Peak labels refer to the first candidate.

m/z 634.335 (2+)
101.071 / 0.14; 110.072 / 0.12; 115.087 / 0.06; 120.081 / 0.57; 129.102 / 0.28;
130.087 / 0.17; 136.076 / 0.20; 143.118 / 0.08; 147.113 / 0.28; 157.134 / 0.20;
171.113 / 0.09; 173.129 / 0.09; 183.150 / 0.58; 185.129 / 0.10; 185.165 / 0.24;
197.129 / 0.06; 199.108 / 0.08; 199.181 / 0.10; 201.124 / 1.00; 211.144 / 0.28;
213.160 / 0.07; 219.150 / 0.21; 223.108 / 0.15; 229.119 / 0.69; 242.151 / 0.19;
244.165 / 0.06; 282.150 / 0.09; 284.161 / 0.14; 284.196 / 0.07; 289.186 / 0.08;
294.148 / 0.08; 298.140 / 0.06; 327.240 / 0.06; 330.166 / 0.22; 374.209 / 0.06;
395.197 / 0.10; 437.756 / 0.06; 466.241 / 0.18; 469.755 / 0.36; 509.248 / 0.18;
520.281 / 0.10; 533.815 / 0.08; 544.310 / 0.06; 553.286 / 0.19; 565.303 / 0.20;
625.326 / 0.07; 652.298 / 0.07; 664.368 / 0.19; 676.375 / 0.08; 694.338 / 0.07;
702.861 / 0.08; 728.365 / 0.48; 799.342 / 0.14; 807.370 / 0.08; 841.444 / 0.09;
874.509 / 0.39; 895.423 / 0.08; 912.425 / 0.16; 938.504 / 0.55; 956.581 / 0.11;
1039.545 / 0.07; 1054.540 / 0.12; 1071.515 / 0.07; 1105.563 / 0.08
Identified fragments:
y1 147.113
y2 294.148
y3 395.197
y5 565.303
y6 728.365
y7 841.444
y8 938.504
y8^2 469.755
y9 1039.545
y9^2 520.281
b2 229.119
b3 330.166
y1-H2O 129.102
y1-NH3 130.087
y6-CH4SO 664.368
y8-CH4SO 874.509
y8-CH4SO^2 437.756
a2 201.124
prec-H2O^2 625.326
internal GL-CO 143.118
internal GL 171.113
internal PI-CO 183.150
internal TP 199.108
internal PI 211.144
internal PIY 374.209
internal PIYGL 544.310
imm Y 136.076
Likeliest peptide: DLTPIYGLTM[Oxidation]K [99%]
Modified residues: oxidation on M10
Calculated mass: 1266.6530 Da
From protein: Cytochrome P450 1A2 (CYP1A2, P05177)
Protein positions: 490-500
Taxon: Homo sapiens

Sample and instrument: The sample is from Homo sapiens. Sample conditions: method: Q Exactive, LC-MS/MS. Fragmentation was carried out by HCD.